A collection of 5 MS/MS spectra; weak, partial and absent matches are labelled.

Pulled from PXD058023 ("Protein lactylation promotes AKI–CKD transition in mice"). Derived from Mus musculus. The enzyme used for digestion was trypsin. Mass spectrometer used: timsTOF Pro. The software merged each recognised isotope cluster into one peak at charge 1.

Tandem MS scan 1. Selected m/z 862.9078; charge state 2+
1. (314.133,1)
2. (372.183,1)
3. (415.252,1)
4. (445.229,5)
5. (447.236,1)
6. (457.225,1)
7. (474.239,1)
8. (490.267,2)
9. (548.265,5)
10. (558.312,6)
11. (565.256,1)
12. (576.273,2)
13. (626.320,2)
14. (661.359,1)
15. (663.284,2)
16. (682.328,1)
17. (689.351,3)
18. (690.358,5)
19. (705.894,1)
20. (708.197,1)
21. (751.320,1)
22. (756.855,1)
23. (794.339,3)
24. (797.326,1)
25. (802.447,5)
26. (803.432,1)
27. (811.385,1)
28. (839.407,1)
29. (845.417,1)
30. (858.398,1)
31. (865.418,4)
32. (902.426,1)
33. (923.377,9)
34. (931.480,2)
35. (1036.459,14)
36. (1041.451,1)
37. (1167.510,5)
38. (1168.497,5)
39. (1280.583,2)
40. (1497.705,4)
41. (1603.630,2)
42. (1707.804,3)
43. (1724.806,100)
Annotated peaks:
- 548.265: y5
- 663.284: y6 +D
- 794.339: y7 +M
- 923.377: y8 +E
- 1036.459: y9 +I
- 689.351: b5
- 802.447: b6 +I
- 931.480: b7 +E
- 372.183: y3-H2O
- 661.359: a5
- 1724.806: precursor
- 576.273: internal-DK(lac)LM(ox)
Candidates:
* IDK(lac)LM(ox)IEMDGTENK [40%]
Neutral mass: 1723.801 Da

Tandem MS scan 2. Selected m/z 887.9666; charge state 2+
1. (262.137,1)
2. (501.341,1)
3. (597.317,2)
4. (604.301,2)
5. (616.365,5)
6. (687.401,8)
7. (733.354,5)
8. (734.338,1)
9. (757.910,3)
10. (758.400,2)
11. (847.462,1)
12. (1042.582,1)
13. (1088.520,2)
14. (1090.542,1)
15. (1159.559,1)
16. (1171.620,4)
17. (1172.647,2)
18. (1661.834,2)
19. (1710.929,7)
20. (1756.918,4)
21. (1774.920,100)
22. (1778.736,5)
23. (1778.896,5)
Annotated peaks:
- 501.341: y4
- 616.365: y5 +D
- 687.401: y6 +A
- 1042.582: y9 +QQV
- 1171.620: y10 +E
- 757.910: y12++ +EK(hib)
- 1661.834: y13 +M(ox)
- 604.301: b4
- 733.354: b5 +E
- 1088.520: b8 +QQV
- 1159.559: b9 +A
- 1774.920: precursor
Candidates:
* LM(ox)EK(hib)EQQVADLQLK [85%]
Neutral mass: 1773.919 Da

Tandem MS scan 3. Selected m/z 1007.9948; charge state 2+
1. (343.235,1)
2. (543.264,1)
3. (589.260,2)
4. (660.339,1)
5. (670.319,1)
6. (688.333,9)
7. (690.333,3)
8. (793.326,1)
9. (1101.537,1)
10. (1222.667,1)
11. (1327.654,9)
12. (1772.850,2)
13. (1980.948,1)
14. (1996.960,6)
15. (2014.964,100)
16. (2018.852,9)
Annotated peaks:
- 343.235: y3 +PVK
- 1101.537: y8
- 1327.654: y10 +PE
- 589.260: b5
- 688.333: b6 +V
- 670.319: b6-H2O
- 660.339: a6
- 2014.964: precursor
Candidates:
* LMSQEVPEDWDK(hib)QPVK [40%]
Neutral mass: 2013.975 Da

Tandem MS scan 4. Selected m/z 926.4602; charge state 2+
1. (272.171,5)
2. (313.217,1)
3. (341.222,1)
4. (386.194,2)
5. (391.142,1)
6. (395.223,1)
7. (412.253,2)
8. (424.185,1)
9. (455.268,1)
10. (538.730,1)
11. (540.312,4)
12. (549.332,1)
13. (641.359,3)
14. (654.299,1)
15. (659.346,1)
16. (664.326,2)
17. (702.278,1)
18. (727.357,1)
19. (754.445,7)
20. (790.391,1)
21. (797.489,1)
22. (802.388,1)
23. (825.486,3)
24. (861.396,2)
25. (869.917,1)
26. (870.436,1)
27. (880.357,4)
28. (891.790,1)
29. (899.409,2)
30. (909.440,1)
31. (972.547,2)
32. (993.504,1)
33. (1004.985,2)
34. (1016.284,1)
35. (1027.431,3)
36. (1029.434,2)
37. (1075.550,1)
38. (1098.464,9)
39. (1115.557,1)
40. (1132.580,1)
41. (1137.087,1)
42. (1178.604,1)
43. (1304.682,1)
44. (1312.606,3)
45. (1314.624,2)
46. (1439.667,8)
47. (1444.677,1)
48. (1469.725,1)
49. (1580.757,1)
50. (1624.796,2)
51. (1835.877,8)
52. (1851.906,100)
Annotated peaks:
- 272.171: y2 +PR
- 880.357: y7
- 1027.431: y8 +F
- 1098.464: y9 +A
- 1312.606: y10 +K(hib)
- 1624.796: y13 +LAQ
- 869.917: y14++ +N
- 341.222: b3 +INL
- 412.253: b4 +A
- 540.312: b5 +Q
- 754.445: b6 +K(hib)
- 825.486: b7 +A
- 972.547: b8 +F
- 1132.580: b9 +C(cam)
- 1580.757: b13
- 861.396: y14-NH3++
- 395.223: b4-NH3
- 1115.557: b9-NH3
- 797.489: a7
- 1851.906: precursor
Candidates:
* INLAQK(hib)AFC(cam)GFEDPR [90%]
Neutral mass: 1850.906 Da

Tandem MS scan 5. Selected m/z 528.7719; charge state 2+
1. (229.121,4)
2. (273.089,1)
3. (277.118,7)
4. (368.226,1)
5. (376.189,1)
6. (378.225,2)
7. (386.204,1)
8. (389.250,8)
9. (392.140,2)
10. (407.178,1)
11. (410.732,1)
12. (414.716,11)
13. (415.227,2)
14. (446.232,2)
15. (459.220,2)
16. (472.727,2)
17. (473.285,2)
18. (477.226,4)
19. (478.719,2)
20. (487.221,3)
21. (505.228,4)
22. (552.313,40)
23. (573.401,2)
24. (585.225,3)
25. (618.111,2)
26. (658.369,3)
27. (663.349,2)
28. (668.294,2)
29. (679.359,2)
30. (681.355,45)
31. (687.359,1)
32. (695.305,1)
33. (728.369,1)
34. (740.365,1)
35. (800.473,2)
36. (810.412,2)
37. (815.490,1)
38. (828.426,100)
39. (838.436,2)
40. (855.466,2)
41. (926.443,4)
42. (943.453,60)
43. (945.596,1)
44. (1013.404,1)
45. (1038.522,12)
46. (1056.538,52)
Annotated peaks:
- 389.250: y2 +K(hib)R
- 552.313: y3 +Y
- 681.355: y4 +E
- 828.426: y5 +F
- 414.716: y5++
- 943.453: y6 +D
- 229.121: b2 +LD
- 376.189: b3 +F
- 505.228: b4 +E
- 668.294: b5 +Y
- 663.349: y4-H2O
- 810.412: y5-H2O
- 487.221: b4-H2O
- 1056.538: precursor
- 277.118: internal-FE
Candidates:
* LDFEYK(hib)R [90%]
Neutral mass: 1055.529 Da